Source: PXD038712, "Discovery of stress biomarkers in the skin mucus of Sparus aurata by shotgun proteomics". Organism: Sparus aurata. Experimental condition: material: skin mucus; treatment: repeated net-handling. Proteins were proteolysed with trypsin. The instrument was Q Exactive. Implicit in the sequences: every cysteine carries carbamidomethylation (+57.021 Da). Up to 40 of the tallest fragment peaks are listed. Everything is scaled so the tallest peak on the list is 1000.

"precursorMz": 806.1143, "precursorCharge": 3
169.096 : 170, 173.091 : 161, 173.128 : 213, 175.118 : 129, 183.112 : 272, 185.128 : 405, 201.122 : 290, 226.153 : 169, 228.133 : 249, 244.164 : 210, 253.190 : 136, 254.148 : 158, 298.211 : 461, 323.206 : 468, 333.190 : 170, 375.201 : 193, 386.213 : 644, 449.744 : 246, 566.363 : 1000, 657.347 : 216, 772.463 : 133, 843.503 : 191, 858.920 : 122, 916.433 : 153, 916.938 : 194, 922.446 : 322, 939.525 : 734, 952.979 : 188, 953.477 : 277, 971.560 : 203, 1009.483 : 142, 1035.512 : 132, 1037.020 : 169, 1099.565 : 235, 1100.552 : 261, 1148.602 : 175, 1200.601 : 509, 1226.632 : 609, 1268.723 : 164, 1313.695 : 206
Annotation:
| m/z | ion |
|---|---|
| 772.463 | y7 |
| 843.503 | y8 +A |
| 971.560 | y9 +Q |
| 1268.723 | y12 +PSI |
| 228.133 | b2 +VQ |
| 1035.512 | b10 |
| 1148.602 | b11 +L |
Match: VQQAELHTGALPSIQAVALRGEK
Chance of being right: 90%
Other candidates: none
Modifications: none
Monoisotopic mass: 2415.3234 Da
Error: -1.0 ppm
Bond coverage: 6 of 22
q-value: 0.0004
From protein: acetyl-CoA carboxylase (ACACA, A0A671UZ66)
Protein's organism: Sparus aurata
Observed mass: 2415.321 Da